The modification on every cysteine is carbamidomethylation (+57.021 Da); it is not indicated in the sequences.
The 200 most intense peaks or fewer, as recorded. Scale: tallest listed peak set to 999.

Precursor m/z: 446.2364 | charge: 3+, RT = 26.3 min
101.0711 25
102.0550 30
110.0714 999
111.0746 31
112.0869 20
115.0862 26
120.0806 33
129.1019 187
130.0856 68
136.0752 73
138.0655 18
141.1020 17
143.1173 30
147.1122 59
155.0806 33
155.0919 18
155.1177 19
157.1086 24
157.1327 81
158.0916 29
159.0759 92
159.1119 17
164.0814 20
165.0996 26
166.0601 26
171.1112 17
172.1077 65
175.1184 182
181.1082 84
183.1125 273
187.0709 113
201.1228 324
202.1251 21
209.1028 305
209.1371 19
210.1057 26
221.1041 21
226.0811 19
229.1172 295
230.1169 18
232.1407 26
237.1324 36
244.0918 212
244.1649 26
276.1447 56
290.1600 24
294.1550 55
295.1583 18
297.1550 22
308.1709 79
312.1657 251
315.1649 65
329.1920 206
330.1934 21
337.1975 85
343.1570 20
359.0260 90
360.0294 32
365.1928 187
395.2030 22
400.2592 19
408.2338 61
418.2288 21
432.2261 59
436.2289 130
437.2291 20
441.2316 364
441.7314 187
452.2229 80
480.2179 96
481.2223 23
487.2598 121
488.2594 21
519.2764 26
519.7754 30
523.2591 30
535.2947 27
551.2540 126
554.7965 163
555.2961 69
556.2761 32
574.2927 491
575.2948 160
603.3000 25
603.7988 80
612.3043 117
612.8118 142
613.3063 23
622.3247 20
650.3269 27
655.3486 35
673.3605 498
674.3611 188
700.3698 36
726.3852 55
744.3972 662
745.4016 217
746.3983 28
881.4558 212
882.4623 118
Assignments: immonium H at 110.0714; immonium H iso1 at 111.0746; immonium R-NH3 at 112.0869; int(AV-CO) at 143.1173; int(PG) at 155.0806; y1-H2O+ at 157.1086; y1-NH3+ at 158.0916; int(GT) at 159.0759; y3++ at 165.0996; int(AV) at 171.1112; y1+ at 175.1184; int(HA-CO) at 181.1082; int(DA) at 187.0709; a2+ at 201.1228; a2+ iso1 at 202.1251; int(HA) at 209.1028; int(VH-CO) at 209.1371; int(HA) iso1 at 210.1057; b2+ at 229.1172; y2+ at 232.1407; int(VH) at 237.1324; int(DAG) at 244.0918; int(GVH) at 294.1550; int(GVH) iso1 at 295.1583; b6++ at 297.1550; int(VHA) at 308.1709; y3-NH3+ at 312.1657; int(AVSG) at 315.1649; y3+ at 329.1920; y3+ iso1 at 330.1934; int(AGVH) at 365.1928; int(HAVS) at 395.2030; y9-H2O++ at 432.2261; y9++ at 441.2316; y9++ iso1 at 441.7314; y5+ at 487.2598; y5+ iso1 at 488.2594; y11++ at 519.2764; y11++ iso1 at 519.7754; y12++ at 554.7965; y12++ iso1 at 555.2961; y6-H2O+ at 556.2761; y6+ at 574.2927; y6+ iso1 at 575.2948; y13-H2O++ at 603.3000; y13-NH3++ at 603.7988; y13++ at 612.3043; y13++ iso1 at 612.8118; y7-H2O+ at 655.3486; y7+ at 673.3605; y7+ iso1 at 674.3611; y8-H2O+ at 726.3852; y8+ at 744.3972; y8+ iso1 at 745.4016; y8+ iso2 at 746.3983; y9+ at 881.4558; y9+ iso1 at 882.4623
Top hit: LDAGVHAVSGTPGR
P(correct): 99%
Elemental formula: C56H93N19O19
Bonds covered: 11 of 13
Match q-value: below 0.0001
Measured neutral mass: 1335.687 Da
Residues whose order the peaks leave open: G4-V5, G10-T11

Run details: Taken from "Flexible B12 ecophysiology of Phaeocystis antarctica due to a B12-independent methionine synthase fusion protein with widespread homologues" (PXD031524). Species sampled: Phaeocystis antarctica. Peptides were produced with trypsin as the protease. MS used: Q Exactive.